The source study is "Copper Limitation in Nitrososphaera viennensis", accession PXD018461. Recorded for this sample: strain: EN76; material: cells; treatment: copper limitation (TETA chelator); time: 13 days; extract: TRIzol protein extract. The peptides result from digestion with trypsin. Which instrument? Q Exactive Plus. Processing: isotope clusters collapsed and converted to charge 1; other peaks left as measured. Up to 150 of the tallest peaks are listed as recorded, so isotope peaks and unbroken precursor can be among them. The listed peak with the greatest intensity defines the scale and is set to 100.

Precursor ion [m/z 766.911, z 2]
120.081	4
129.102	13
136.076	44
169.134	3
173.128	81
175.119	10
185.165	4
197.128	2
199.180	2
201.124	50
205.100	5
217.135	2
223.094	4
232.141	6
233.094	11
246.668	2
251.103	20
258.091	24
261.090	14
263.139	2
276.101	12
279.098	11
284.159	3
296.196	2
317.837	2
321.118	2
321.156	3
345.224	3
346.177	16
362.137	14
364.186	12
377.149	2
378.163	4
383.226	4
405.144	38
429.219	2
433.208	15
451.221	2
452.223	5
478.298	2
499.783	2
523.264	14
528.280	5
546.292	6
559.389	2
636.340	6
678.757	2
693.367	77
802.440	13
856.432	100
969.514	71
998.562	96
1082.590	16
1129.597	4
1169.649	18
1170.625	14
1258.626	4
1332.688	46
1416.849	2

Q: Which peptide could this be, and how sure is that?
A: TVYSLLYGLANYR
Conf.: 99%

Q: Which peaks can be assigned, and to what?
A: immonium Y = 136.076, a2 = 173.128, y1 = 175.119, b2 = 201.124, int(YS-18) = 233.094, int(YS) = 251.103, int(VY) = 263.139, y2-17 = 321.156, b3-18 = 346.177, b3 = 364.186, b4-18 = 433.208, b4 = 451.221, y3 = 452.223, y4 = 523.264, b5-18 = 546.292, y5 = 636.340, y6 = 693.367, y7 = 856.432, y8 = 969.514, y9 = 1082.590, y10 = 1169.649, y11 = 1332.688

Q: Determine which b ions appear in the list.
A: b2, b3 and b4.